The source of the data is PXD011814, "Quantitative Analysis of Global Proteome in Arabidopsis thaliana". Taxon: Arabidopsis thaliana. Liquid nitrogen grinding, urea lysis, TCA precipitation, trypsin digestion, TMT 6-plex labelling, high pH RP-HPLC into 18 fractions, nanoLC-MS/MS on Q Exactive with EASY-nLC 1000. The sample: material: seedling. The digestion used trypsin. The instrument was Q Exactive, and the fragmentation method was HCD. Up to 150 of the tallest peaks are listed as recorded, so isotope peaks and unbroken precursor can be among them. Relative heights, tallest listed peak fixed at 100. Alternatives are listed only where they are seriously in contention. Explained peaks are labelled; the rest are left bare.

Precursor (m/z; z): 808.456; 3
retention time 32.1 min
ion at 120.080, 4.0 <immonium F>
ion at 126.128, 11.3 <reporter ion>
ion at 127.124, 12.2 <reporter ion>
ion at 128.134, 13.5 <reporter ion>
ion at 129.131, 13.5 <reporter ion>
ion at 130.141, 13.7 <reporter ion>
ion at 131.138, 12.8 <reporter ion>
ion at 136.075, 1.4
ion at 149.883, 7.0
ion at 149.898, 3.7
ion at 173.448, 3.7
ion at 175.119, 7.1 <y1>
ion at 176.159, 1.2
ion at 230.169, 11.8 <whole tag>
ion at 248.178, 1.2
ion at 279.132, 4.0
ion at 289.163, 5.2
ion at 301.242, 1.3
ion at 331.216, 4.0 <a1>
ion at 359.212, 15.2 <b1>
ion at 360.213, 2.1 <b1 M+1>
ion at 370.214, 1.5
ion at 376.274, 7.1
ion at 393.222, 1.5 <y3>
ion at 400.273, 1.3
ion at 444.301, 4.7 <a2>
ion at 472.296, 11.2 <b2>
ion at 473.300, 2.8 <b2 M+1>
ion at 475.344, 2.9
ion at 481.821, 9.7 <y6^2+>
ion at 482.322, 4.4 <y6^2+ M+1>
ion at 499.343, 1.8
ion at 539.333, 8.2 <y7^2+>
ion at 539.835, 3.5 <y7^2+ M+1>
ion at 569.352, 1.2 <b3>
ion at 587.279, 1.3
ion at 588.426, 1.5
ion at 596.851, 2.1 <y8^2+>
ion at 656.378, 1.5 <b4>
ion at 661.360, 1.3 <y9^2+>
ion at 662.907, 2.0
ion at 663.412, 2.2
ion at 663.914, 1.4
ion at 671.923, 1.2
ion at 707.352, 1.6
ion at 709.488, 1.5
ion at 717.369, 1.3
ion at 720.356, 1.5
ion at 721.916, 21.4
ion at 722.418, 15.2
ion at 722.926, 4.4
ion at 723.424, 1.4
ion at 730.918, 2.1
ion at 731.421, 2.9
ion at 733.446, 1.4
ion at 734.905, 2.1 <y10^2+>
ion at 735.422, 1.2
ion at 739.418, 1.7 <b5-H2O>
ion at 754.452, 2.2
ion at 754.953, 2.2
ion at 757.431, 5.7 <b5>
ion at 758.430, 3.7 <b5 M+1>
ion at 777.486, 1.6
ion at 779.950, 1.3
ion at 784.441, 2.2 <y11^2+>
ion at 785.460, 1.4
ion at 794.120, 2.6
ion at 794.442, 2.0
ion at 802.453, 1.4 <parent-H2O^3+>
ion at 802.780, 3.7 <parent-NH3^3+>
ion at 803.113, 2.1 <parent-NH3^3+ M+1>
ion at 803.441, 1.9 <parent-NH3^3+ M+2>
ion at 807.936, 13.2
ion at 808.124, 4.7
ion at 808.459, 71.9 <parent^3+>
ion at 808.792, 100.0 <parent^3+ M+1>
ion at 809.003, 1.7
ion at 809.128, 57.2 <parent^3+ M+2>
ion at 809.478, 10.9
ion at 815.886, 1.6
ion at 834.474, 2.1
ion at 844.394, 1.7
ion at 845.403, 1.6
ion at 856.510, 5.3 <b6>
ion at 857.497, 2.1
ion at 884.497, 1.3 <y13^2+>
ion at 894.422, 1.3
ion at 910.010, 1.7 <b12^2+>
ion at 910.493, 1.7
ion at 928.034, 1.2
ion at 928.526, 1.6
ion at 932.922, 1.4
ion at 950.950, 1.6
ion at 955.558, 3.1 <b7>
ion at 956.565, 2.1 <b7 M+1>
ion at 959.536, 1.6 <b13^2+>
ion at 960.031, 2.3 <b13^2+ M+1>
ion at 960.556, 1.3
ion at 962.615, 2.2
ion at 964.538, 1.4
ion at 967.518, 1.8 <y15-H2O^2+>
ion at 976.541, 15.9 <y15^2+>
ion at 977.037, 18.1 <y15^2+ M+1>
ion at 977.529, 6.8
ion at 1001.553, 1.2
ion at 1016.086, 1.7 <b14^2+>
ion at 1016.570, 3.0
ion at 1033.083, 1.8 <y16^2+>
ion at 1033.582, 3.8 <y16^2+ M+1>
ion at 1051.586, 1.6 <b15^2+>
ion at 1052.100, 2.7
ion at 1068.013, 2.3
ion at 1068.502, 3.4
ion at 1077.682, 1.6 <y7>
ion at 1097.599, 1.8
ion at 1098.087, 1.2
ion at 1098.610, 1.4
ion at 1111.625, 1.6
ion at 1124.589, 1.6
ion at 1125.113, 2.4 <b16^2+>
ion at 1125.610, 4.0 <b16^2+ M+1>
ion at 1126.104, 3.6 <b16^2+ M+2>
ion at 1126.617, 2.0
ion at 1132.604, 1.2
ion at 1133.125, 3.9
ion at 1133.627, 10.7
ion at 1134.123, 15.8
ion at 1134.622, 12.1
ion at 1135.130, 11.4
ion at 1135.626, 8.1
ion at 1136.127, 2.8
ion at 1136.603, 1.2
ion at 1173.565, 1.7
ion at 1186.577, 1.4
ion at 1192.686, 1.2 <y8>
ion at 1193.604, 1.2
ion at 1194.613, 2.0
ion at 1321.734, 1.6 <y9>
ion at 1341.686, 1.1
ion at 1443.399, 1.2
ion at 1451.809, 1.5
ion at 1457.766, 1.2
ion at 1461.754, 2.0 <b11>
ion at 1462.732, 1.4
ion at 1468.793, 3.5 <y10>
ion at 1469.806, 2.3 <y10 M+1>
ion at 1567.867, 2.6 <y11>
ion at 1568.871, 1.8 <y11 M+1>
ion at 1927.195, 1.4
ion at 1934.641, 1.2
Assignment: (+229.16)-EIPSTVVFEDDK(+229.16)VLAFR
Certainty: 0.99
Share of listed intensity explained: 64%
Backbone bonds with an ion: 16 of 16
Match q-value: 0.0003
Observed mass: 2422.346 Da
Order not shown by the fragments: none